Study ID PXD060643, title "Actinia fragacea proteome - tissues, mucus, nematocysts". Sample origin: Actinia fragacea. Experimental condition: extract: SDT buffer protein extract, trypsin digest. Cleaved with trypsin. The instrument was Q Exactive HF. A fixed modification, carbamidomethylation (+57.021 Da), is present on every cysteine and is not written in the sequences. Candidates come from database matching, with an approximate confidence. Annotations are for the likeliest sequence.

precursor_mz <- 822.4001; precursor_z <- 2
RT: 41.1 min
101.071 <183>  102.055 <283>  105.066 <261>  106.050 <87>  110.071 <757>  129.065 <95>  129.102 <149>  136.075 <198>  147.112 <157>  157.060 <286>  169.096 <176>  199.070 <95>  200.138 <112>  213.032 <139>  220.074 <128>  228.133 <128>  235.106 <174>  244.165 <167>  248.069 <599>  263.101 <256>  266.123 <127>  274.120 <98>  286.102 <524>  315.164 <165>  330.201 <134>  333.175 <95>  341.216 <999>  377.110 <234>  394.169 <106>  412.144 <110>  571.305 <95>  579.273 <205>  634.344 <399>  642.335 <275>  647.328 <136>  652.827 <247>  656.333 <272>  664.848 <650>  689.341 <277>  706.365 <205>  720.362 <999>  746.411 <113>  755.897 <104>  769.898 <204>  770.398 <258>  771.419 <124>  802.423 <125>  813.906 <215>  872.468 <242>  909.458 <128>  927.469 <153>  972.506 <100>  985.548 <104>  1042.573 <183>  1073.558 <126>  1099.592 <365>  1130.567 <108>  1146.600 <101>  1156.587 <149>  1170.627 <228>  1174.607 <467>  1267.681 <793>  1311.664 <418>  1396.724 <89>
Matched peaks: 147.112 -> y1 +K, 244.165 -> y2 +P, 341.216 -> y3 +P, 571.305 -> y5 +TE, 771.419 -> y7 +SL, 872.468 -> y8 +T, 985.548 -> y9 +L, 1042.573 -> y10 +G, 1099.592 -> y11 +G, 1170.627 -> y12 +A, 1267.681 -> y13 +P, 634.344 -> y13++, 1396.724 -> y14 +E, 248.069 -> b2 +SC, 377.110 -> b3 +E, 129.102 -> y1-H2O, 220.074 -> a2, 228.133 -> internal GGL, 102.055 -> imm. E
Top hit: SCEPAGGLTSLTEPPK, high, 99%
PTMs: only the fixed ones
Theoretical neutral mass: 1642.7872 Da
Intensity explained: 35%
Protein: NADH dehydrogenase [ubiquinone] flavoprotein 2, mitochondrial-like (LOC116296620, A0A6P8HZ06)
Location: 234-249
Neutral mass: 1642.786 Da
Specificity: one end was not made by the enzyme